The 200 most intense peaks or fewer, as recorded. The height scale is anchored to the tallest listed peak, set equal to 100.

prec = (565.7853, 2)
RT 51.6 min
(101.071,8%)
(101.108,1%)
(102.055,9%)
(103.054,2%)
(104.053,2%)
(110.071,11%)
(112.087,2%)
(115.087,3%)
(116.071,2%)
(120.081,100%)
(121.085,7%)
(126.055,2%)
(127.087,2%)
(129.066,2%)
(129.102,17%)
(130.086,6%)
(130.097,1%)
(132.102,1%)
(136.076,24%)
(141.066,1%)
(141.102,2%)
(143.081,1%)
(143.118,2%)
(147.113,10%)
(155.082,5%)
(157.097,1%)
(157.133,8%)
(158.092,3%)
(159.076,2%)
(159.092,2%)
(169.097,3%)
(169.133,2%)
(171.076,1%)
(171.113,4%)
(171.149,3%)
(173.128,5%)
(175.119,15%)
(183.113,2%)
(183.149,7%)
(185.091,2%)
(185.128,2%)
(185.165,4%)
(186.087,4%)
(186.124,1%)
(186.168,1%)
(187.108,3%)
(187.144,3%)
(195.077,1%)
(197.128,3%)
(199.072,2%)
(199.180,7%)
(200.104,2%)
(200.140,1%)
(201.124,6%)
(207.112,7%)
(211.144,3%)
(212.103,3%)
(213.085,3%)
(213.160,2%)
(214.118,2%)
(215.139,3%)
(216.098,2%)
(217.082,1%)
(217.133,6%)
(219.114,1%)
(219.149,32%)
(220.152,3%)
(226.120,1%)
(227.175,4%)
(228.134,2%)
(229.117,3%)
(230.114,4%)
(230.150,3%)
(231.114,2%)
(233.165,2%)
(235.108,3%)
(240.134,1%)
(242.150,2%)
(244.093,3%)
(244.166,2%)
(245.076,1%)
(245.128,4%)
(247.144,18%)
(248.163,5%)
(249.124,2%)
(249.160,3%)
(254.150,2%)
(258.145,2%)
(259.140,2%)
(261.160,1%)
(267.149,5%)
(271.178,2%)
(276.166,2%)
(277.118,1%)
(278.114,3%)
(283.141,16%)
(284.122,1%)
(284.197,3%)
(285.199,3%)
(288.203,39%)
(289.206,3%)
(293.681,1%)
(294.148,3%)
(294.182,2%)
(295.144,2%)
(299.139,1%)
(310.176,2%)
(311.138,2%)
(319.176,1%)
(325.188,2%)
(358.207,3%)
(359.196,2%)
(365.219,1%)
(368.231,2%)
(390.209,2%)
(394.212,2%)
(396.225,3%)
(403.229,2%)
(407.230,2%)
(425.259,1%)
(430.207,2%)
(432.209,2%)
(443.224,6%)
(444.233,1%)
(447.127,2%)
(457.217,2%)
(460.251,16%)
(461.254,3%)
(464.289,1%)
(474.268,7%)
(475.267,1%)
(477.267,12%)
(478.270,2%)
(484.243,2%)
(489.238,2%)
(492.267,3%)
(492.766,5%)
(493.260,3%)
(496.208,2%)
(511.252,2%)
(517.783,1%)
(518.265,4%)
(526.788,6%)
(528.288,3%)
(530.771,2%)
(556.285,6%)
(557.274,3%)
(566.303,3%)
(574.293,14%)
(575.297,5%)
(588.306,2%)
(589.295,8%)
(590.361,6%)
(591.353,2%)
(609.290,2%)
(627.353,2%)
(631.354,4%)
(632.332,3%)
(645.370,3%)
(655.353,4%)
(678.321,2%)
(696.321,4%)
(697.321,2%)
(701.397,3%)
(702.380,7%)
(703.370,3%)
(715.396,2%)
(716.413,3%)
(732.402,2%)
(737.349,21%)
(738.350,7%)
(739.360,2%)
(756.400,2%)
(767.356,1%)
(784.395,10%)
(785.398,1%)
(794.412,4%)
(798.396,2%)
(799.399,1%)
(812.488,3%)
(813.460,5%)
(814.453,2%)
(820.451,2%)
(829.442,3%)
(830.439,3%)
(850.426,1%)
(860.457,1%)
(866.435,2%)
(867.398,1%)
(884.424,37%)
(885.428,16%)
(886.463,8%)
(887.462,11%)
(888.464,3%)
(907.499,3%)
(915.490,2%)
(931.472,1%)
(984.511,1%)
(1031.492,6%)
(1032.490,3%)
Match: VFFYNPSTR
Match confidence: secure
Lower-ranked matches: none in contention
PTMs: none; Chemical formula: C54H75N13O14; Error: +0.4 ppm; Share of listed intensity explained: 42%; Cleavages seen: 7 of 8; Measured neutral mass: 1129.556 Da
Labelled peaks:
immonium R-NH3 112.087
immonium F 120.081
immonium F iso1 121.085
immonium Y 136.076
int PS-CO 157.097
y1-NH3 158.092
y1 175.119
int PS 185.091
int NP 212.103
a2 219.149
a2 iso1 220.152
b2 247.144
y2-NH3 259.140
int FF-CO 267.149
y2 276.166
int YN 278.114
int FY-CO 283.141
int FF 295.144
int FY 311.138
b3 394.212
y4-NH3 443.224
y4 460.251
y4 iso1 461.254
y5-H2O 556.285
b4 557.274
y5 574.293
y5 iso1 575.297
y6 737.349
y6 iso1 738.350
y6 iso2 739.360
y7-NH3 867.398
y7 884.424
y7 iso1 885.428
y8 1031.492
y8 iso1 1032.490

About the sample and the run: The sample was sourced from Drosophila melanogaster. Digested with trypsin. MS/MS on Q Exactive, fragmentation by HCD.